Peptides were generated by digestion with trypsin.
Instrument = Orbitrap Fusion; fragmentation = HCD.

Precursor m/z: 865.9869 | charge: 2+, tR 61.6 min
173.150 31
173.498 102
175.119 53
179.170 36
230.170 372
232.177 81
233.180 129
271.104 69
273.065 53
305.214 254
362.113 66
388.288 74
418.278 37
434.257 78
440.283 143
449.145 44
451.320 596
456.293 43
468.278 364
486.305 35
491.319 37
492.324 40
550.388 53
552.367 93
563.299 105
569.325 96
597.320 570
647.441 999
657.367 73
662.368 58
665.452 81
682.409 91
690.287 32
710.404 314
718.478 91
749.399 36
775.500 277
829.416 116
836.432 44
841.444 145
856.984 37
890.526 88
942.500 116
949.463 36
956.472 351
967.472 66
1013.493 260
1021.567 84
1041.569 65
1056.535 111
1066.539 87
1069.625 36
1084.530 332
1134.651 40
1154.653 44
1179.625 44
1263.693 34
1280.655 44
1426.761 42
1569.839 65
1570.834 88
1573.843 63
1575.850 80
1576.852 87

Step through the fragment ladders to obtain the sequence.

Taking the precursor at m/z 865.9869 with its charge of 2+, we get a neutral mass of 1729.959 Da.

The y series goes from the C-terminus, and its starting value is water plus a proton (19.018):
y1 451.320: +432.302 = K(+304.21)
y2 550.388: +99.068 = V
y3 647.441: +97.053 = P
y4 718.478: +71.037 = A
y5 775.500: +57.022 = G
y6 890.526: +115.026 = D
y7 1021.567: +131.041 = M
y8 1134.651: +113.084 = L/I
y9 1263.693: +129.042 = E
Step from the final y ion to the whole peptide (MH+): 467.27 = Y with the terminal +304.21

b series from the N-terminal end, starting value H+ (1.007):
b1 468.278: +467.271 = Y with the terminal +304.21
b2 597.320: +129.042 = E
b3 710.404: +113.084 = L/I
b4 841.444: +131.040 = M
b5 956.472: +115.028 = D
b6 1013.493: +57.021 = G
b7 1084.530: +71.037 = A
b9 1280.655: +196.125 = a gap that may be P + V (this step gives no order)
Remaining mass between the last b ion and MH+ - H2O: 432.30 = K(+304.21)

Match = [TMTpro]-YEIMDGAPVK[TMTpro], mass (calc.) = 1729.957 Da. Caveat: nothing in these steps tells L from I.

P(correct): 0.99
Interpreted peaks: 647.441 [y3], 451.320 [y1], 597.320 [b2], 468.278 [b1], 956.472 [b5], 1084.530 [b7], 710.404 [b3], 775.500 [y5], 1013.493 [b6], 305.214 [whole tag], 841.444 [b4], 440.283 [a1], 1056.535 [a7], 569.325 [a2], 682.409 [a3], 718.478 [y4], 890.526 [y6], 1021.567 [y7], 550.388 [y2], 1280.655 [b9], 1134.651 [y8], 856.984 [prec-H2O(2+)], 1263.693 [y9]